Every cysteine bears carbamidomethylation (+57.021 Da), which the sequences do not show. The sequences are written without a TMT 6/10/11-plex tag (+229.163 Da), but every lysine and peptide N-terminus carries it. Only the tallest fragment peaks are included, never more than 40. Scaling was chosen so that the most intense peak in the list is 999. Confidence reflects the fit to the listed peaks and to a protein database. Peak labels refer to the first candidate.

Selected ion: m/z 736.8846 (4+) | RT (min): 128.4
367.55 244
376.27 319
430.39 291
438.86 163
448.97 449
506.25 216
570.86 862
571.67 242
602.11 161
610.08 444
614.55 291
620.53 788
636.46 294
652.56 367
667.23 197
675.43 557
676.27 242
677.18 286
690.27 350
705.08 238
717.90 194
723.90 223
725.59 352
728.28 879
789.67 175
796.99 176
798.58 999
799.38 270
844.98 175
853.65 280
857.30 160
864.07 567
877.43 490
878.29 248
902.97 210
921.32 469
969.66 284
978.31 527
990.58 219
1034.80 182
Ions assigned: {"376.27": "y(1) +K", "367.55": "y(2)++ +K", "448.97": "y(3)++ +Y", "506.25": "y(4)++ +D", "620.53": "y(6)++ +VE", "677.18": "y(7)++ +L", "798.58": "y(9)++ +QD", "864.07": "y(10)++ +M", "921.32": "y(11)++ +N", "614.55": "y(11)+++", "978.31": "y(12)++ +N", "652.56": "y(12)+++", "1034.80": "y(13)++ +L", "690.27": "y(13)+++", "877.43": "b(6)", "990.58": "b(7) +L", "610.08": "b(9)++ +NN", "675.43": "b(10)++ +M", "796.99": "b(12)++ +QD", "853.65": "b(13)++ +L", "902.97": "b(14)++ +V", "789.67": "y(9)-H2O++", "878.29": "b(6) 13C"}
Assignment: TSQN[Deamidated]SELNNMQDLVEDYKK (medium); or TSQ[Deamidated]NSELNNMQDLVEDYKK (very low); or TSQNSELNN[Deamidated]MQDLVEDYKK (very low)
Too few site-determining ions to place the modification firmly.

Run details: Sampled organism(s): Homo sapiens. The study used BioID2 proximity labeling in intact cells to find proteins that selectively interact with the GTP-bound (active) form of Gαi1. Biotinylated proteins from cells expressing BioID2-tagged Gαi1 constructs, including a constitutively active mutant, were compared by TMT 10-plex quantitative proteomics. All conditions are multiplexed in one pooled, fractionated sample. Enzyme used for proteolysis: trypsin. For these measurements the instrument was Orbitrap Fusion and fragmentation was done by CID. Fragment masses are of low resolution, good to about 0.5 m/z.